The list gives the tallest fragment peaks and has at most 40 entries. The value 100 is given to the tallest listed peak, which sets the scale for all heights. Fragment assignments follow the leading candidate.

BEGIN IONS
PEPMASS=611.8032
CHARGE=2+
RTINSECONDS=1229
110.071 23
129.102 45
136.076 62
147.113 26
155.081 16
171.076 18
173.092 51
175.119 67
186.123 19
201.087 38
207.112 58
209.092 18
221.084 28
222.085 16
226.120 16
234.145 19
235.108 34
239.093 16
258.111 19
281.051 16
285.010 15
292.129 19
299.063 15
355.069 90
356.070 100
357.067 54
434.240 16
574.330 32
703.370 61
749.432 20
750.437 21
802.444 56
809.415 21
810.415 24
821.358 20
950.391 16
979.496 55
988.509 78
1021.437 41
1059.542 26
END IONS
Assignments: 175.12 = y1 +R | 574.33 = y5 | 703.37 = y6 +E | 802.44 = y7 +V | 988.51 = y9 +GE | 1059.54 = y10 +A | 235.11 = b2 +YA | 292.13 = b3 +G | 207.11 = a2 | 136.08 = imm(Y)
Call: YAGEVEASQLR
Assignment confidence: 99%
Precursor mass error: -5.8 ppm | Bond coverage: 7 of 10 | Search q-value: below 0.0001 | Taxon: Bos taurus | Measured neutral mass: 1221.592 Da | Residues the ladder does not order: A7-L10

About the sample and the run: The material is from Bos taurus. Conditions of this sample: strain: Holstein; material: rumen epithelium. Proteins were cut into peptides with trypsin. Fragmentation was carried out by HCD, with Q Exactive HF as the instrument.